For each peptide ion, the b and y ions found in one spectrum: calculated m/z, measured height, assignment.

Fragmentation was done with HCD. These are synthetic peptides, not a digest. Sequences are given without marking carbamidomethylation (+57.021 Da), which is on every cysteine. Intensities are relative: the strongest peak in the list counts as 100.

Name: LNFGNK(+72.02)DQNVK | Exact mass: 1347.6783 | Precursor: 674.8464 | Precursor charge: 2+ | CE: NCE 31
| Mass | RelativeIntensity | Annotation |
| --- | --- | --- |
| 147.113 | 38 | y1 |
| 228.134 | 100 | b2 |
| 246.181 | 11 | y2 |
| 360.224 | 20 | y3 |
| 375.203 | 13 | b3 |
| 402.217 | 3 | y6^2 |
| 459.238 | 6 | y7^2 |
| 487.749 | 3 | y8^2 |
| 488.283 | 22 | y4 |
| 546.267 | 5 | b5 |
| 561.283 | 36 | y9^2 |
| 603.310 | 36 | y5 |
| 618.304 | 3 | y10^2 |
| 746.383 | 4 | b6 |
| 803.426 | 20 | y6 |
| 861.410 | 5 | b7 |
| 917.469 | 26 | y7 |
| 974.490 | 78 | y8 |
| 989.469 | 1 | b8 |
| 1121.559 | 47 | y9 |
| 1235.601 | 8 | y10 |
//

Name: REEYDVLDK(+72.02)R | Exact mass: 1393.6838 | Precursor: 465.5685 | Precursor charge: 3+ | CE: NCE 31
| Mass | RelativeIntensity | Annotation |
| --- | --- | --- |
| 175.119 | 53 | y1 |
| 245.635 | 2 | y3^2 |
| 286.151 | 5 | b2 |
| 302.177 | 13 | y4^2 |
| 347.146 | 4 | b5^2 |
| 351.711 | 3 | y5^2 |
| 375.235 | 77 | y2 |
| 415.194 | 27 | b3 |
| 490.262 | 56 | y3 |
| 555.277 | 1 | y8^2 |
| 578.257 | 9 | b4 |
| 603.346 | 57 | y4 |
| 619.799 | 1 | y9^2 |
| 693.284 | 100 | b5 |
| 702.414 | 6 | y5 |
| 792.352 | 28 | b6 |
| 817.441 | 7 | y6 |
//

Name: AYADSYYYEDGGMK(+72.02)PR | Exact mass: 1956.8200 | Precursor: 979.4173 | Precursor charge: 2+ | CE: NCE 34
| Mass | RelativeIntensity | Annotation |
| --- | --- | --- |
| 175.119 | 39 | y1 |
| 235.108 | 71 | b2 |
| 272.172 | 48 | y2 |
| 306.145 | 10 | b3 |
| 421.172 | 9 | b4 |
| 472.288 | 17 | y3 |
| 660.350 | 9 | y5 |
| 671.267 | 8 | b6 |
| 717.371 | 100 | y6 |
| 832.398 | 34 | y7 |
| 961.441 | 49 | y8 |
| 1124.504 | 63 | y9 |
| 1287.567 | 44 | y10 |
| 1652.690 | 10 | y13 |
//

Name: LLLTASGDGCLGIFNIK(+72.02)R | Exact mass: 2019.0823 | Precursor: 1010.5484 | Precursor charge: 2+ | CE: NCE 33
| Mass | RelativeIntensity | Annotation |
| --- | --- | --- |
| 175.119 | 66 | y1 |
| 227.175 | 100 | b2 |
| 340.259 | 11 | b3 |
| 375.235 | 27 | y2 |
| 441.307 | 6 | b4 |
| 488.319 | 15 | y3 |
| 602.362 | 27 | y4 |
| 749.430 | 61 | y5 |
| 862.515 | 15 | y6 |
| 919.536 | 84 | y7 |
| 1032.620 | 37 | y8 |
| 1249.672 | 24 | y10 |
| 1421.721 | 27 | y12 |
//

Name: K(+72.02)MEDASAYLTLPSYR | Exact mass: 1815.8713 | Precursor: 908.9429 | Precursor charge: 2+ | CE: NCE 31
| Mass | RelativeIntensity | Annotation |
| --- | --- | --- |
| 175.119 | 27 | y1 |
| 332.164 | 31 | b2 |
| 338.182 | 3 | y2 |
| 425.214 | 5 | y3 |
| 461.206 | 23 | b3 |
| 522.267 | 100 | y4 |
| 541.247 | 3 | b9^2 |
| 576.233 | 22 | b4 |
| 635.351 | 36 | y5 |
| 647.271 | 7 | b5 |
| 736.399 | 45 | y6 |
| 740.355 | 1 | b13^2 |
| 805.340 | 8 | b7 |
| 808.885 | 1 | y14^2 |
| 849.483 | 25 | y7 |
| 968.403 | 6 | b8 |
| 1012.546 | 32 | y8 |
| 1083.583 | 33 | y9 |
| 1170.615 | 37 | y10 |
| 1241.652 | 17 | y11 |
| 1356.679 | 20 | y12 |
| 1392.672 | 1 | b12 |
| 1485.722 | 27 | y13 |
| 1616.762 | 9 | y14 |
//